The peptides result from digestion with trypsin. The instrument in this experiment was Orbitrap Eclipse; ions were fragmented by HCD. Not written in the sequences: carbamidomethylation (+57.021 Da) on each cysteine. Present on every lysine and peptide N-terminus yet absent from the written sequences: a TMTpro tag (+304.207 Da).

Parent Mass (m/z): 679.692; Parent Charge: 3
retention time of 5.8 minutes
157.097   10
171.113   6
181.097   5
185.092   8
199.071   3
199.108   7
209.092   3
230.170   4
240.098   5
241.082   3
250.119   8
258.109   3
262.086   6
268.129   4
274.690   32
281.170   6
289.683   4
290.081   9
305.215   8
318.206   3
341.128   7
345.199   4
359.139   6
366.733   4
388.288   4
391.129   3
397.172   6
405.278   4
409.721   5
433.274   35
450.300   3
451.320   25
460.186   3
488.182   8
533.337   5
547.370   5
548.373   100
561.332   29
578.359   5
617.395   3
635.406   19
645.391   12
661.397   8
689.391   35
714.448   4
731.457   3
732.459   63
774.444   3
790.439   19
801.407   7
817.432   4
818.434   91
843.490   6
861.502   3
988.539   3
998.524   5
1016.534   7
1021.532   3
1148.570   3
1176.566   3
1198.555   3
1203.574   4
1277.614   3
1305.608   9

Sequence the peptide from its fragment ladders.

Converting the precursor at m/z 679.692 (3+) to neutral mass gives 2036.054 Da.

We read the y series from the C-terminus, starting from water plus a proton (19.018):
y1 451.320: +432.302 = K(+304.21)
y2 548.373: +97.053 = P
y3 635.406: +87.033 = S
y4 732.459: +97.053 = P
y5 861.502: +129.043 = E
y6 1021.532: +160.030 = C(+57.02)
Intact peptide (MH+) less the final y ion: 1015.53 = a gap, not read here

b-ion ladder, read starting at the N-terminus, from a single proton (1.007):
b1 433.274: +432.267 = Q with the terminal +304.21
b2 561.332: +128.058 = Q
b3 689.391: +128.059 = Q
b4 818.434: +129.043 = E
b6 1016.534: +198.100 = a gap, perhaps P + T
b7 1176.566: +160.032 = C(+57.02)
b8 1305.608: +129.042 = E

Partial sequence: QQQE[198.100 Da]CEPSPK.

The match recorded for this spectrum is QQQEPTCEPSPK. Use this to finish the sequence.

198.100 Da is PT, whose residues add up to 198.100.
The whole peptide comes to 2036.049 Da, against 2036.054 measured.

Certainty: confident
Peaks accounted for: 451.320 = y1 | 548.373 = y2 | 274.690 = y2++ | 635.406 = y3 | 318.206 = y3++ | 732.459 = y4 | 366.733 = y4++ | 861.502 = y5 | 1021.532 = y6 | 433.274 = b1 | 561.332 = b2 | 689.391 = b3 | 818.434 = b4 | 1016.534 = b6 | 1176.566 = b7 | 1305.608 = b8 | 617.395 = y3-H2O | 714.448 = y4-H2O | 843.490 = y5-H2O | 801.407 = b4-NH3 | 998.524 = b6-H2O | 405.278 = a1 | 533.337 = a2 | 661.397 = a3 | 790.439 = a4 | 988.539 = a6 | 1148.570 = a7 | 1277.614 = a8 | 157.097 = int. PS-CO | 171.113 = int. PT-CO | 181.097 = int. PT-H2O | 185.092 = int. PS | 199.108 = int. PT | 240.098 = int. QE-H2O | 258.109 = int. QE | 262.086 = int. TC | 290.081 = int. CE | 341.128 = int. PTC-H2O | 359.139 = int. PTC | 391.129 = int. TCE | 488.182 = int. EPTC | 305.215 = tag ion